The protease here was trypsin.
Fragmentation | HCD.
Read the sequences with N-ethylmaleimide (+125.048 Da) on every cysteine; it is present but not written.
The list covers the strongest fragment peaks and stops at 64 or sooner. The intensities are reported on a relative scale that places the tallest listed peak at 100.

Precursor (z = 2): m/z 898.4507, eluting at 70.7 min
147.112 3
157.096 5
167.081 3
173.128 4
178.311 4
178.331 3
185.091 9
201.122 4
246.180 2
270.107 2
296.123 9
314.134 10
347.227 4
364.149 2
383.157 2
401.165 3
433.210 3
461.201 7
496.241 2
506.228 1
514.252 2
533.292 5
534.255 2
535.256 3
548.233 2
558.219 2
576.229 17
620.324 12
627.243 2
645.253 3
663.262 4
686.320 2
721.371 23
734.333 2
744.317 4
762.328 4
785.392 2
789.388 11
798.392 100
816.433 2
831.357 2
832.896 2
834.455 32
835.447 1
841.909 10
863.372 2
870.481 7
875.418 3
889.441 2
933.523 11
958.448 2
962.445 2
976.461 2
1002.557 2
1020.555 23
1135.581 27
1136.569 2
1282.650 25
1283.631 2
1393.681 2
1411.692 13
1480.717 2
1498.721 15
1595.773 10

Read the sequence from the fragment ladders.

Since the precursor at m/z 898.4507 has charge 2+, its neutral mass is 1794.887 Da.

Series: y; read from: C-terminus; start: water plus a proton (19.018):
y1 147.112: +128.094 = K
y2 246.180: +99.068 = V
y3 347.227: +101.047 = T
y? 533.292: +186.065 = maybe W, or A + D, or E + G; order not shown
y? 620.324: +87.032 = S
y? 721.371: +101.047 = T
y? 834.455: +113.084 = L/I
y? 933.523: +99.068 = V
y? 1020.555: +87.032 = S
y? 1135.581: +115.026 = D
y? 1282.650: +147.069 = F
y? 1411.692: +129.042 = E
y? 1498.721: +87.029 = S
y? 1595.773: +97.052 = P
Gap from the last y ion to MH+: 200.12 = maybe L/I + S, or T + V; order not shown

Starting from a proton (1.007), the b series reads from the N-terminus:
b2 201.122: +200.115 = maybe L/I + S, or T + V; order not shown
b? 514.252: +313.130 = a gap of unknown composition
b? 863.372: +349.120 = a gap of unknown composition
b? 962.445: +99.073 = V

Partial sequence: [200.115 Da]PSEFDSVLTS[186.065 Da]TVK. Any L could be I.

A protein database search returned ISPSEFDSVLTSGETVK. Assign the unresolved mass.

200.115 Da is IS, whose residues add up to 200.116.
186.065 Da is GE, whose residues add up to 186.064.
The whole peptide comes to 1794.889 Da, against 1794.887 measured.

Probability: 99%
Assigned peaks: y1 (147.112); internal SP-CO (157.096); internal SP-H2O (167.081); a2 (173.128); internal SP (185.091); b2 (201.122); y2 (246.180); internal PSE-H2O (296.123); internal PSE (314.134); y3 (347.227); internal SEF (364.149); internal SPSE (401.165); internal PSEF (461.201); b5-H2O (496.241); b5 (514.252); y5 (533.292); internal PSEFD (576.229); y6 (620.324); internal PSEFDS (663.262); y7 (721.371); y15-H2O++ (789.388); y15++ (798.392); y16-H2O++ (832.896); y8 (834.455); y16++ (841.909); b8 (863.372); prec-H2O++ (889.441); y9 (933.523); b9 (962.445); y10 (1020.555); y11 (1135.581); y12 (1282.650); y13-H2O (1393.681); y13 (1411.692); y14-H2O (1480.717); y14 (1498.721); y15 (1595.773)